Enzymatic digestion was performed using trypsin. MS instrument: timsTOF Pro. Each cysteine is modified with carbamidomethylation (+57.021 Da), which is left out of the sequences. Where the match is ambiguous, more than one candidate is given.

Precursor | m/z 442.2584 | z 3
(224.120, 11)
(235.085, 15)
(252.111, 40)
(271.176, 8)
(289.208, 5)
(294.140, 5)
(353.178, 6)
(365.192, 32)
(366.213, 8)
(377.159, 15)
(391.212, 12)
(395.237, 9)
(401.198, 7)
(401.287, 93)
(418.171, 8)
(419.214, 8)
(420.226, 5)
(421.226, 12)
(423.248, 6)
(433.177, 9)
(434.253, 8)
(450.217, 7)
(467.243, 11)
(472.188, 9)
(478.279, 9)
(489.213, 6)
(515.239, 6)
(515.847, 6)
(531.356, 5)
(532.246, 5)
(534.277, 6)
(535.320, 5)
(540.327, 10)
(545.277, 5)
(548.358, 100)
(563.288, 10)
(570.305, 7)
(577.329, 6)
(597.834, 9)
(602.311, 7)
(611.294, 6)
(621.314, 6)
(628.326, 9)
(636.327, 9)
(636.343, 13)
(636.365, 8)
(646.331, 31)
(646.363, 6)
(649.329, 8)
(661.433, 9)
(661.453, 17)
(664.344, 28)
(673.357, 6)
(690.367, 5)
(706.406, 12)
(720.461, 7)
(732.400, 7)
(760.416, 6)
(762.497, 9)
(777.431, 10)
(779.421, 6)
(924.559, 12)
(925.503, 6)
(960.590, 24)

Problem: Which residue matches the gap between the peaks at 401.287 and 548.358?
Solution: Delta = 147.071; match: phenylalanine (F) (residue mass 147.068).

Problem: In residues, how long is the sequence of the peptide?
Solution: 11 residues in total.

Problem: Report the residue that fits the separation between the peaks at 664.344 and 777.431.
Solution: The step is 113.087; leucine or isoleucine (L/I) has residue mass 113.084 and matches it.

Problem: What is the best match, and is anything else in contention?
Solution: INHPTTLFLLR
Reliability: confident, 99%
Alternatives: none

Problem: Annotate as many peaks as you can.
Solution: {"401.287": "y3", "548.358": "y4", "661.433": "y5", "762.497": "y6", "960.590": "y8", "365.192": "b3", "563.288": "b5", "664.344": "b6", "777.431": "b7", "271.176": "y2-17", "540.327": "y9-18(2+)", "597.834": "y10-17(2+)", "545.277": "b5-18", "646.331": "b6-18", "252.111": "int(NH)"}

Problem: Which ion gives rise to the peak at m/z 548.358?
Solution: The peak at m/z 548.358 is y4: the last 4 residues (FLLR), charge 1+.

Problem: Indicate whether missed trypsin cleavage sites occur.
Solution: The peptide contains none.

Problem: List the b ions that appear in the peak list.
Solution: b3, b5, b6 and b7.

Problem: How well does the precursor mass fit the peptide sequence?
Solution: The m/z should be 442.2627 in theory, so the error is -9.7 ppm.